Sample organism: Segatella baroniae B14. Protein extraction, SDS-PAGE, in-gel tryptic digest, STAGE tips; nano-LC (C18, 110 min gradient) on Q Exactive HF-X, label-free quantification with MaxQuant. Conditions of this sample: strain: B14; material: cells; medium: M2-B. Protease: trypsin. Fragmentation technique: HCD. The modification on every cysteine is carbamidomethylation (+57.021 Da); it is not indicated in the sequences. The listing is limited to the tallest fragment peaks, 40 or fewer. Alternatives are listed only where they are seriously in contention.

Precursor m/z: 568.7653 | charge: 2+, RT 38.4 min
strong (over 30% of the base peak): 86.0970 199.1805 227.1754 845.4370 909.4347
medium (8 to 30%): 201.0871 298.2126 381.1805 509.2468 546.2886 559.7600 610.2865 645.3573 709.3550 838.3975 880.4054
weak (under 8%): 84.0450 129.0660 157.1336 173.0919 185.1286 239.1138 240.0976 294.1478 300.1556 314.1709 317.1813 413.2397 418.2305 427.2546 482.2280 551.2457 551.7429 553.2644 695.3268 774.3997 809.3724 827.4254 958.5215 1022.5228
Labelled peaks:
509.2468	y4+
559.7600	parent-H2O++
880.4054	y7+
240.0976	b2-NH3+
695.3268	y5+
809.3724	y6+
239.1138	b2-H2O+
84.0450	Imm-Q-NH3
Sequence: QQANWGYNR (confidence 90%)
PTMs: none
Formula: C49H69N17O15
Precursor mass error: +0.1 ppm
Explained intensity: 9%
Backbone bonds with an ion: 4 of 8
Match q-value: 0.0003
Protein's organism: Segatella baroniae
Neutral mass: 1135.516 Da
Stretches of unproven order: G6-R9
Likely co-fragmented peptide: IIAEVGATSM[Oxidation]K/2 at m/z 568.30, with b2+ 227.1754, y2+ 294.1478, b3+ 298.2126, y3+ 381.1805, b4+ 427.2546, y4+ 482.2280, y5+ 553.2644, y6+ 610.2865, y7+ 709.3550, y8+ 838.3975, y9+ 909.4347, y10+ 1022.5228